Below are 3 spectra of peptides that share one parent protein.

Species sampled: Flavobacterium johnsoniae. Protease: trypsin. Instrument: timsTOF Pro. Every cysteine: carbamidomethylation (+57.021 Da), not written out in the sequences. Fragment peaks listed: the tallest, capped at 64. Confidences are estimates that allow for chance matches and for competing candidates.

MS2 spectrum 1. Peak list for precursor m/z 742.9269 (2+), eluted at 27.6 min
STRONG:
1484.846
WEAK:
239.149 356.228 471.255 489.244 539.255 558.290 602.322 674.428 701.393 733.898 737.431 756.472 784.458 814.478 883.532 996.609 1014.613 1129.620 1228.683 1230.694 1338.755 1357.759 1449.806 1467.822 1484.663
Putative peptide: KQVDSLIVINNNK [confident]
Annotated peaks:
- y4, 489.24
- y5, 602.32
- y6, 701.39
- y7, 814.48
- y9, 1014.61
- y10, 1129.62
- y11, 1228.68
- b3, 356.23
- b4, 471.26
- b5, 558.29
- b7, 784.46
- b8, 883.53
- b9, 996.61
- b12, 1338.76
- b2-H2O, 239.15
- prec, 1484.85

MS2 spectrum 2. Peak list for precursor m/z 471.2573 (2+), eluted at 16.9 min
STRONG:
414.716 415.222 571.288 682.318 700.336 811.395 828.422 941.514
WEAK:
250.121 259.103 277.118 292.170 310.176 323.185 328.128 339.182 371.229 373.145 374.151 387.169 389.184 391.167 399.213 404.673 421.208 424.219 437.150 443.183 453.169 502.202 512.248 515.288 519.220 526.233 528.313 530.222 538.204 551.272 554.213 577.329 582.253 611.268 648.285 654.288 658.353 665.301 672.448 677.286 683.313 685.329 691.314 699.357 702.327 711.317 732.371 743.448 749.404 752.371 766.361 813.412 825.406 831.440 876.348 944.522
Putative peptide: LKEFNYK [confident]
Annotated peaks:
- y2, 310.18
- y3, 424.22
- y4, 571.29
- y5, 700.34
- y6, 828.42
- y6^2, 414.72
- b3, 371.23
- y5-H2O, 682.32
- y6-NH3, 811.40
- prec, 941.51
- int EF, 277.12

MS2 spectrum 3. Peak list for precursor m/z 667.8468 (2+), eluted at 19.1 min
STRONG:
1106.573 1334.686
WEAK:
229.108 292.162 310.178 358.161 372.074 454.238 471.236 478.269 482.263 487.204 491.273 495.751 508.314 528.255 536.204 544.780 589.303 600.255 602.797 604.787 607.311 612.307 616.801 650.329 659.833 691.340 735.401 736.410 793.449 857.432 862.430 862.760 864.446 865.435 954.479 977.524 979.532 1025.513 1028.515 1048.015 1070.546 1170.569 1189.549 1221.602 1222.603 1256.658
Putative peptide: IDELEKEPAYK [confident]
Annotated peaks:
- y2, 310.18
- y4, 478.27
- y5, 607.31
- y6, 735.40
- y7, 864.45
- y8, 977.52
- y9, 1106.57
- y10, 1221.60
- b3, 358.16
- b4, 471.24
- b7, 857.43
- b8, 954.48
- b9, 1025.51
- y5-H2O, 589.30
- y9-H2O^2, 544.78
- y10-NH3^2, 602.80
- b10-H2O, 1170.57
- prec, 1334.69
- int DELE, 487.20

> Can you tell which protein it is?
Cell division protein FtsZ (ftsZ, A0A1J7CQR7).

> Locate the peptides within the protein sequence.
KQVDSLIVINNNK (165-177), LKEFNYK (596-602), IDELEKEPAYK (610-620).

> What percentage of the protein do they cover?
Coverage: 31 of 662 residues, 5%.